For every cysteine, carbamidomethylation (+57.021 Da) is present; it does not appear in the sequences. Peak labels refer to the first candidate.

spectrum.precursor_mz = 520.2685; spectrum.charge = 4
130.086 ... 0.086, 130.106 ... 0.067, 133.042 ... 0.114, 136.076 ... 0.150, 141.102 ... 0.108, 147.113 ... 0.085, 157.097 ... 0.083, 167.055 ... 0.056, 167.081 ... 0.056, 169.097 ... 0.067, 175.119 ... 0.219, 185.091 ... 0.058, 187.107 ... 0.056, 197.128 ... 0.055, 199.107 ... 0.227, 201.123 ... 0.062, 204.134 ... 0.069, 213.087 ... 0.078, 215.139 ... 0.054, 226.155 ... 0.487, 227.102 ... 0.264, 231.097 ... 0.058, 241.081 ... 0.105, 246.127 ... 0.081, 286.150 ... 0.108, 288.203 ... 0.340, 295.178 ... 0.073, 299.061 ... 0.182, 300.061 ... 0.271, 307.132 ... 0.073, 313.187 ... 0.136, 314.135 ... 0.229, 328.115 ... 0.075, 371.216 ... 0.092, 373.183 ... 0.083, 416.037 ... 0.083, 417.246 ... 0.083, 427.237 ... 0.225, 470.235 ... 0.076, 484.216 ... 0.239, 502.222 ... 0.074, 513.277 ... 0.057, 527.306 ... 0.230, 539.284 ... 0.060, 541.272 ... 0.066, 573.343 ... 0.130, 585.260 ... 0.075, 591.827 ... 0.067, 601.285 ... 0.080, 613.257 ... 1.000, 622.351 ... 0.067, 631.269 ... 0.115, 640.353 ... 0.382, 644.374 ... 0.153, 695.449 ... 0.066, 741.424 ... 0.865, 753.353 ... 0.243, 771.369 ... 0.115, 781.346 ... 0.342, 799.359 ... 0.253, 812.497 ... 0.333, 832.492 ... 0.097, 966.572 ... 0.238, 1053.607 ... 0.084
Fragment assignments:
internal-PA-CO 141.102
internal-GV 157.097
internal-SP-H2O 167.081
internal-PA 169.097
y1 175.119
internal-SP 185.091
internal-EP-CO 199.107
internal-PK 226.155
internal-EP 227.102
a2 231.097
b2-H2O 241.081
internal-RE 286.150
y2 288.203
internal-SPK-H2O 295.178
b5-H2O^2 307.132
internal-SPK 313.187
internal-PES 314.135
b3-H2O 328.115
y7^2 371.216
internal-ESR 373.183
y3 417.246
y12^3 427.237
internal-SREP 470.235
b4-H2O 484.216
b4 502.222
y10^2 527.306
internal-PESPK 539.284
y11^2 591.827
b5-H2O 613.257
b5 631.269
y12^2 640.353
y6 644.374
y7 741.424
b7-H2O 781.346
b7 799.359
y9 966.572
y10 1053.607
Assignment: EESREPAPESPKPAGVEIR - 99%
Modifications: none | Molecular formula: C88H144N26O32 | Theoretical neutral mass: 2077.0440 Da | Share of listed intensity explained: 72% | Backbone bonds with an ion: 11 of 18 | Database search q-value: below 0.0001 | Measured neutral mass: 2077.045 Da | Order not fixed by the main ion series: E1-R4, P6-A7, P11-K12, A14-V16

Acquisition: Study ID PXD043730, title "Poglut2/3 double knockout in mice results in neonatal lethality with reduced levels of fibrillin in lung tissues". The sample was obtained from Mus musculus. Peptides were produced with trypsin as the protease. These are HCD spectra acquired on Q Exactive.